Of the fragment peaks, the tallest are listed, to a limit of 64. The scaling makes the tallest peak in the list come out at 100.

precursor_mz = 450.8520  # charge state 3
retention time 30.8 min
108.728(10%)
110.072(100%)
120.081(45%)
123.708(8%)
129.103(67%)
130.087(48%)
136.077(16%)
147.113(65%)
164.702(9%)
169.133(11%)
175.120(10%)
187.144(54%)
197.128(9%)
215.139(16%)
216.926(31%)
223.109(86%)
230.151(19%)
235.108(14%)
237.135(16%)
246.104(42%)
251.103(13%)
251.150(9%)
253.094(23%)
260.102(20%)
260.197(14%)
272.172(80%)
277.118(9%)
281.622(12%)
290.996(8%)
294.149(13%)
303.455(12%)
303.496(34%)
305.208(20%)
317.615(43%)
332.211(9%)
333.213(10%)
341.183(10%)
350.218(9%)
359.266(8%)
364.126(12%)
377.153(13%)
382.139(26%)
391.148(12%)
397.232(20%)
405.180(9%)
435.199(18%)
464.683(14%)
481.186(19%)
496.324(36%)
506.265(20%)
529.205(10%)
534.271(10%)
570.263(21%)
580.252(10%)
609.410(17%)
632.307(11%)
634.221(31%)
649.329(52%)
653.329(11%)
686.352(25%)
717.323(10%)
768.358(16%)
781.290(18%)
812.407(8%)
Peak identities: 147.113 is y1 | 294.149 is y2 | 570.263 is y4 | 717.323 is y5 | 253.094 is b2 | 382.139 is b3 | 260.102 is b4(2+) | 634.221 is b5 | 317.615 is b5(2+) | 781.290 is b6 | 391.148 is b6(2+) | 464.683 is b7(2+) | 529.205 is b8(2+) | 129.103 is y1-18 | 130.087 is y1-17 | 230.151 is y2-64 | 277.118 is y2-17 | 405.180 is y3-18 | 506.265 is y4-64 | 653.329 is y5-64 | 768.358 is y6-64 | 364.126 is b3-18 | 110.072 is immonium H | 120.081 is immonium F
Proposed peptides:
1. HDEHDFFEM[+15.9949]K (prob. 99%)
Mods: oxidation on M9
Molecular formula: C59H79N15O20S
Error: -0.4 ppm
Intensity explained: 45%
Backbone bonds with an ion: 8 of 9
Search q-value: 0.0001
Protein's organism: Drosophila melanogaster
Order not shown by the fragments: H1-D2

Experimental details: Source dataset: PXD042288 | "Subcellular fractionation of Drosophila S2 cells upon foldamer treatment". The sample was sourced from Drosophila melanogaster. Conditions of this sample: material: cultured cells; medium: Schneider's Drosophila medium; time: 48 h. The proteins underwent trypsin digestion. Spectra were recorded on Q Exactive HF using HCD fragmentation.